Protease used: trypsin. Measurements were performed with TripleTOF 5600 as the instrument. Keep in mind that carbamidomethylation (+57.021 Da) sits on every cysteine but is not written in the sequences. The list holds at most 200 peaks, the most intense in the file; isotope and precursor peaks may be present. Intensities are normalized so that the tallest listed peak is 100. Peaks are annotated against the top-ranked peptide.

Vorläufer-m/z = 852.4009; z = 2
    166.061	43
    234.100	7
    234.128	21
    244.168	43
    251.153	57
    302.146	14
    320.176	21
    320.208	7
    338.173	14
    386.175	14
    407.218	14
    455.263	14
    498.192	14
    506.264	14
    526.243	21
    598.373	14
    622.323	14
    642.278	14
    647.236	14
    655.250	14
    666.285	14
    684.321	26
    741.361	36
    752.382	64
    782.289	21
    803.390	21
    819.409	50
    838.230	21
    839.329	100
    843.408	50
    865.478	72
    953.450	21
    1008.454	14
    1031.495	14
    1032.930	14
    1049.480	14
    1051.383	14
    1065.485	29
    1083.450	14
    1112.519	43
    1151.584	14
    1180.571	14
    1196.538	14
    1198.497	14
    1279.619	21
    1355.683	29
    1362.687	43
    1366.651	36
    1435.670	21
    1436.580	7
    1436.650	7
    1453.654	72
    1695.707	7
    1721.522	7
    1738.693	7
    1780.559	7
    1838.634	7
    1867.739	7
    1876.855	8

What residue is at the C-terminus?
Residue: lysine (K).

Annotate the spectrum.
* 244.168 = y2+ +PK
* 839.329 = y8+
* 1065.485 = y10+ +LL
* 1366.651 = y13+ +SVD
* 1453.654 = y14+ +S
* 251.153 = b2+ +IH
* 752.382 = b7+
* 865.478 = b8+ +L
* 1151.584 = b12+
* 1279.619 = b13+ +Q
* 455.263 = y4-H3PO4+
* 684.321 = y7-H3PO4+
* 741.361 = y8-H3PO4+
* 1355.683 = y14-H3PO4+
* 1435.670 = y14-H2O+
* 1436.650 = y14-NH3+
* 320.176 = b3-H2O+
* 506.264 = b5-H2O+
* 1362.687 = b14-H3PO4+
* 843.408 = parent-H2O++

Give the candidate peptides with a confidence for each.
1) IHSSVDLLGGGDQT[Phospho]PK - 99%